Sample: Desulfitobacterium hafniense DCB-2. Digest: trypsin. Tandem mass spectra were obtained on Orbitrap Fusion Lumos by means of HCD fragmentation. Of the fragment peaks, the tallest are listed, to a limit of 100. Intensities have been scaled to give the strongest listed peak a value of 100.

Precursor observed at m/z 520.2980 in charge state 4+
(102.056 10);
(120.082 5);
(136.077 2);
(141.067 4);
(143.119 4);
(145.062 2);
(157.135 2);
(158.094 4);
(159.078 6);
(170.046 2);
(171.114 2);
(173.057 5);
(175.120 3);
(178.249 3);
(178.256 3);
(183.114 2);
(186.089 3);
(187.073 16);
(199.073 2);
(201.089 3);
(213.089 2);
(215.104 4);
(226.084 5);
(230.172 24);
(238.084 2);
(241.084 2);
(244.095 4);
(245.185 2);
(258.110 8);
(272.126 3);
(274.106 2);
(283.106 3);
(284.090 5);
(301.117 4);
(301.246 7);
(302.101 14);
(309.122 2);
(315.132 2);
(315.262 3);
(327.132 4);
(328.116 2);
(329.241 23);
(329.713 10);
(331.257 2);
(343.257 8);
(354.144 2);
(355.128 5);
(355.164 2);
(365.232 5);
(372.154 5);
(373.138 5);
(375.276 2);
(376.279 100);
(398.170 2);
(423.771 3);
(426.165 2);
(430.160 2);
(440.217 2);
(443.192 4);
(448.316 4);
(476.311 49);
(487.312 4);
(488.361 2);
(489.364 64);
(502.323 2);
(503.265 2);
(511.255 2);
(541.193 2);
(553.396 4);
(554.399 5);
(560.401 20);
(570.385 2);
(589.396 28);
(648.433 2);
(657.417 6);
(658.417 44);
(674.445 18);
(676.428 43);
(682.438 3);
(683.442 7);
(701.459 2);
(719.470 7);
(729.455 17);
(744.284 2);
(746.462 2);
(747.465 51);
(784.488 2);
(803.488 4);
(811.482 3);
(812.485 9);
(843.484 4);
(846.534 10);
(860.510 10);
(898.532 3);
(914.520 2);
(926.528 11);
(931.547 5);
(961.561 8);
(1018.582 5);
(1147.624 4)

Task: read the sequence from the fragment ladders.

The precursor has m/z 520.2980 and charge 4+, which gives a neutral mass of 2077.163 Da.

Take water plus a proton (19.018) as the start and read the y series from the C-terminus:
y1 376.279: +357.261 = K(+229.16)
y2 489.364: +113.085 = L/I
y3 560.401: +71.037 = A
y4 674.445: +114.044 = N
y5 803.488: +129.043 = E
y6 860.510: +57.022 = G
y7 931.547: +71.037 = A
Taking the last y ion from MH+ leaves 1146.62 = a gap, not read here

Starting from a proton (1.007), the b series reads from the N-terminus:
b1 329.241: +328.234 = V with the terminal +229.16
b2 476.311: +147.070 = F
b3 589.396: +113.085 = L/I
b4 676.428: +87.032 = S
b5 747.465: +71.037 = A
b6 846.534: +99.069 = V
b7 961.561: +115.027 = D
b8 1018.582: +57.021 = G
b9 1147.624: +129.042 = E

This spectrum was matched to (tmt)-VFISAVDGEAGENALK(tmt), which has a computed mass of 2077.146 Da. The mass differences alone cannot distinguish L from I.

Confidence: 0.99
Annotated peaks:
imm(E)	102.056
imm(F)	120.082
SA-H2O internal	141.067
AV-CO internal	143.119
DG-CO internal	145.062
NA-CO internal	158.094
SA internal	159.078
AV internal	171.114
DG internal	173.057
NA internal	186.089
GE internal	187.073
EA internal	201.089
VD internal	215.104
EN-H2O internal	226.084
whole tag	230.172
EN internal	244.095
y(2)^2	245.185
GEA internal	258.110
VDG internal	272.126
GEN-H2O internal	283.106
DGE-H2O internal	284.090
GEN internal	301.117
a(1)	301.246
DGE internal	302.101
ENA internal	315.132
b(1)	329.241
AGEN internal	372.154
DGEA internal	373.138
y(1)	376.279
a(2)	448.316
b(2)	476.311
y(2)	489.364
y(3)	560.401
b(3)	589.396
a(4)	648.433
y(4)-NH3	657.417
b(4)-H2O	658.417
y(4)	674.445
b(4)	676.428
a(5)	719.470
b(5)-H2O	729.455
b(5)	747.465
y(5)	803.488
y(6)-NH3	843.484
b(6)	846.534
y(6)	860.510
y(7)-NH3	914.520
y(7)	931.547
b(7)	961.561
b(8)	1018.582
b(9)	1147.624